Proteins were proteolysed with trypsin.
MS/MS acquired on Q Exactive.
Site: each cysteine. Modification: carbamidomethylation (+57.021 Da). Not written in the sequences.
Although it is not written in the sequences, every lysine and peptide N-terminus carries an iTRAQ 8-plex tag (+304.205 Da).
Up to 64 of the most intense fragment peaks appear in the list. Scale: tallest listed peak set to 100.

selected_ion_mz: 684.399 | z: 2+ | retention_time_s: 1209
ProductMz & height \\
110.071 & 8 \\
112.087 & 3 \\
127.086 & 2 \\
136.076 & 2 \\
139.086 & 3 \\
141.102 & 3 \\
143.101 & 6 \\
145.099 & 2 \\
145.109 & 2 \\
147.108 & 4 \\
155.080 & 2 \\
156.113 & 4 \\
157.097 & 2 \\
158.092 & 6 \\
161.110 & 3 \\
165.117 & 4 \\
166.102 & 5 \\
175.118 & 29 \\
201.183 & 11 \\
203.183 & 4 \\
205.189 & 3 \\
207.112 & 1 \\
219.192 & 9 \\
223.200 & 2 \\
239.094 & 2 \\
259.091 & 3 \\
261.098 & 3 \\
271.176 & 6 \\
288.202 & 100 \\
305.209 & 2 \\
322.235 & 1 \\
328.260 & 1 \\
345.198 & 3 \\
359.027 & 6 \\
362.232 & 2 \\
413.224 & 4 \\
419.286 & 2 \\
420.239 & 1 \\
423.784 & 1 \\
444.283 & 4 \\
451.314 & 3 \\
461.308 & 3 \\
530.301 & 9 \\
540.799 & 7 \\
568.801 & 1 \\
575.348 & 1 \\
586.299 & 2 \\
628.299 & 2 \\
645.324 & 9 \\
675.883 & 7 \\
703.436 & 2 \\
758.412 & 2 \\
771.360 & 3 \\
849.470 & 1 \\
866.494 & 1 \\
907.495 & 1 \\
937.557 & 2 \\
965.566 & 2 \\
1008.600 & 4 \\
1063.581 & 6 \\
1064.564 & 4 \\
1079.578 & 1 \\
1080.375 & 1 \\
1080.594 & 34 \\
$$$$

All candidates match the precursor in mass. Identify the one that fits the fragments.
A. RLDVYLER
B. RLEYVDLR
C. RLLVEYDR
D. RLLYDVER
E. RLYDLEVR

Candidate B: RLEYVDLR. b and y ions with a match: 3 for A, 9 for B, 3 for C, 4 for D and 4 for E.

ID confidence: 95%
Ions assigned:
288.202	y_2
1080.594	b_6
175.118	y_1
540.799	b_6²⁺
675.883	p-NH3²⁺
158.092	y_1-NH3
271.176	y_2-NH3
1063.581	b_6-NH3
112.087	immonium R-NH3
461.308	b_1
965.566	b_5
305.209	tag ion
136.076	immonium Y
703.436	b_3
866.494	b_4
849.470	b_4-NH3
907.495	y_7